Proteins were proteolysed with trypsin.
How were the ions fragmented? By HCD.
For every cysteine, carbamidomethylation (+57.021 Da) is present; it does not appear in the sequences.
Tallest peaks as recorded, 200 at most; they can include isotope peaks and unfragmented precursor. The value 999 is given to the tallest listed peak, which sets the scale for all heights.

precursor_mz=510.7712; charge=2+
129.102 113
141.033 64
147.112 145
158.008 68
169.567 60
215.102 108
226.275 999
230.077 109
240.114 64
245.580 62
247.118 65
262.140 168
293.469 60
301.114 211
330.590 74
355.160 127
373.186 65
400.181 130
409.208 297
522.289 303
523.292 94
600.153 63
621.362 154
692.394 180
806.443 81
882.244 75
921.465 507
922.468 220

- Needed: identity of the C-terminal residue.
  Residue: lysine (K).

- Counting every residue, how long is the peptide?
  It contains 9 residues.

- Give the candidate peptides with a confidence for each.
  VN(+0.98)NAVLFDK
Estimated probability: 0.99

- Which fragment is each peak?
  921.47 = y8 | 522.29 = y4 | 409.21 = y3 | 922.47 = y8 isotope | 301.11 = int N(+0.98)NA | 692.39 = y6 | 262.14 = y2 | 621.36 = y5 | 147.11 = y1 | 400.18 = b4 | 129.10 = y1-H2O | 230.08 = int N(+0.98)N | 215.10 = b2 | 523.29 = y4 isotope | 806.44 = y7